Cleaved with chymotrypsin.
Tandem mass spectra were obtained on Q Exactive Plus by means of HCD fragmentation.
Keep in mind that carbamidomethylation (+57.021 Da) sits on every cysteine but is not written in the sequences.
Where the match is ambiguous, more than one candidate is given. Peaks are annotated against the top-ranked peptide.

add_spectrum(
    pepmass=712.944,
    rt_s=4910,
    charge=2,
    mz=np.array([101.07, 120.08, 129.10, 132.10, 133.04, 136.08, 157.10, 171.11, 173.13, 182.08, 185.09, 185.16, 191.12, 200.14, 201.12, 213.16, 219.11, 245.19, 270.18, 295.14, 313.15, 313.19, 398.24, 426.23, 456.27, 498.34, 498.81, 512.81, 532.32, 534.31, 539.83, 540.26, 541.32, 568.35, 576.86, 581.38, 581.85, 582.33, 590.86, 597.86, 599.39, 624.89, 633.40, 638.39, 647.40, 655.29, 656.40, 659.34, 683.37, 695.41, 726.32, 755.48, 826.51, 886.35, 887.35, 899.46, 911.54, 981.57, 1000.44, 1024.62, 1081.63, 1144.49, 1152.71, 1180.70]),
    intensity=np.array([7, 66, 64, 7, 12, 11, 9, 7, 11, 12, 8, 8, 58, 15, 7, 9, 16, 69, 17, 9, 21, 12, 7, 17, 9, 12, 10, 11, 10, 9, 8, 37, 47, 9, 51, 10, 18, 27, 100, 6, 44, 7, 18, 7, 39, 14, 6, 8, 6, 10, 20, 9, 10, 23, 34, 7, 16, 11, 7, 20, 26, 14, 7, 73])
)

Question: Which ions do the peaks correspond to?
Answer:
| m/z | ion |
|---|---|
| 590.86 | b12^2 |
| 1180.70 | b12 |
| 245.19 | y2 |
| 129.10 | internal GV-28 |
| 541.32 | b11^2 |
| 599.39 | b6 |
| 647.40 | b13^2 |
| 582.33 | internal PSQIGV |
| 1081.63 | b11 |
| 313.15 | internal PSQ |
| 1024.62 | b10 |
| 581.85 | b12-18^2 |
| 270.18 | internal IGV |
| 426.23 | internal PSQI |
| 911.54 | b9 |
| 200.14 | b2 |
| 498.34 | b5 |
| 512.81 | b10^2 |
| 581.38 | b6-18 |
| 532.32 | b11-18^2 |
| 826.51 | y8 |
| 157.10 | internal GV |
| 213.16 | internal VI |
| 456.27 | b9^2 |
| 295.14 | internal PSQ-18 |
| 185.16 | internal VI-28 |
| 185.09 | internal PS |
| 171.11 | internal GL |
| 132.10 | y1 |
| 398.24 | internal QIGV |
| 101.07 | imm(Q) |
| 1152.71 | a12 |
| 638.39 | b13-18^2 |

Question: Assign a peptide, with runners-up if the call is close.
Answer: AKKGLTPSQIGVIL
How sure: 0.99

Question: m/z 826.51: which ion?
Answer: The peak at m/z 826.51 is the ion y8, which here means the last 8 residues (PSQIGVIL), charge 1+.

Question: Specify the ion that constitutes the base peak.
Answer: That peak, m/z 590.86, is b12^2: the first 12 residues (AKKGLTPSQIGV), charge 2+.